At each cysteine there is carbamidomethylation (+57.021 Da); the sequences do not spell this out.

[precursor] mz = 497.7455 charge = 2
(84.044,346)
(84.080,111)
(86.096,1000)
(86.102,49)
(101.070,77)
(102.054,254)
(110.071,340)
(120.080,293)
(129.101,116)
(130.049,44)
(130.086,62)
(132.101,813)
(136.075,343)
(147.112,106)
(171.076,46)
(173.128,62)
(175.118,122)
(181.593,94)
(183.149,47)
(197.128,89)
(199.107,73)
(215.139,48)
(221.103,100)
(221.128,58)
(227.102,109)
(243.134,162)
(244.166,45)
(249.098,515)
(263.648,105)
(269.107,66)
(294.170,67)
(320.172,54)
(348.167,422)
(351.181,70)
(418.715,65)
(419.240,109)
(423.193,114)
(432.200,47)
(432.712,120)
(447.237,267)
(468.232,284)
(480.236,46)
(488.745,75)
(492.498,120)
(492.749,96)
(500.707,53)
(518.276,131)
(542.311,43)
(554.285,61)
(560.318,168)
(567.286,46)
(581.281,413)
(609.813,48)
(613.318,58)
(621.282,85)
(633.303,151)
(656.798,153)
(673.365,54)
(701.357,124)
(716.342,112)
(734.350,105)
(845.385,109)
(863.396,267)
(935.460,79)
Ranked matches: {"[Gln->pyro-Glu]-QHVVADTEL": "99%"}
Calculated mass: 993.4767 Da | Backbone bonds with an ion: 7 of 8 | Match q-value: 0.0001 | Source protein: Hematopoietic progenitor cell antigen CD34 (CD34, P28906) | Protein positions: 377-385 | Species: Homo sapiens | Measured neutral mass: 993.476 Da | Stretches of unproven order: Q1-H2
Interpreted peaks: {"86.096": "Imm-L/I", "132.101": "y1", "249.098": "b2", "348.167": "b3", "84.044": "a1", "110.071": "Imm-H", "863.396": "b8", "447.237": "b4", "102.054": "Imm-E", "243.134": "y2-18", "633.303": "b6", "518.276": "b5", "423.193": "b8-18^2+", "716.342": "b7-18", "419.240": "a4", "845.385": "b8-18", "734.350": "b7", "221.103": "a2", "101.070": "Imm-Q", "488.745": "prec-18^2+", "320.172": "a3", "432.200": "b8^2+"}

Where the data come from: Sample: Homo sapiens. The sample: material: sural nerve tissue, fresh frozen; extract: RIPA buffer then 8 M urea, Bullet Blender; dose: 4700 µg tissue. Protein cleavage by trypsin. Setup: Orbitrap Eclipse, HCD.